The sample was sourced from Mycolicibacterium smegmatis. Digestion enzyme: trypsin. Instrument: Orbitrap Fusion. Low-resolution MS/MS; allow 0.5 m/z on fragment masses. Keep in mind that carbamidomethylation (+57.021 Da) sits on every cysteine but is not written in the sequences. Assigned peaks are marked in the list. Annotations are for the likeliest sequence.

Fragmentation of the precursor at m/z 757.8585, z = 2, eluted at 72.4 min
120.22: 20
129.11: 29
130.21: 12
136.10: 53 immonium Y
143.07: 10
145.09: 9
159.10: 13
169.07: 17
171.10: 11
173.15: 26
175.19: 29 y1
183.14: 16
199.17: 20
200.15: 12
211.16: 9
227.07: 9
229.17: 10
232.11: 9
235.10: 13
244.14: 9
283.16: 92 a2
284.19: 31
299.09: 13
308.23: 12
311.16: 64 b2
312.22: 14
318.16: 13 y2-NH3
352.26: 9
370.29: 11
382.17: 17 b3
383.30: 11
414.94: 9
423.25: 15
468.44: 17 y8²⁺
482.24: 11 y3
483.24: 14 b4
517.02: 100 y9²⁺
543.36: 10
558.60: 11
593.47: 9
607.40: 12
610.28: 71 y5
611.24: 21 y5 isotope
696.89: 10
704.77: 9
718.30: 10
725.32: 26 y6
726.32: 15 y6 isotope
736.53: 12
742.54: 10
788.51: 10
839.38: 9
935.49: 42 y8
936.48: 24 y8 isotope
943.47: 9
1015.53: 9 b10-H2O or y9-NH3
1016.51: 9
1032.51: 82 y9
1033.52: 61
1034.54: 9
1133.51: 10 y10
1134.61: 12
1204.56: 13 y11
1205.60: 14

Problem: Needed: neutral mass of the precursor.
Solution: 1513.702 Da, which is the difference m/z − 1.00728 multiplied by 2.

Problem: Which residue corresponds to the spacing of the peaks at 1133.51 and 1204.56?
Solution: Difference 71.05, in line with alanine (A) (residue mass 71.04).

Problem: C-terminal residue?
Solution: Arginine, symbol R.

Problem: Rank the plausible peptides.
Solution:
* FYATPPIDGAFCR | 99%

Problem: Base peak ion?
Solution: m/z 517.02 is y9²⁺: the last 9 residues (PPIDGAFCR), charge 2+.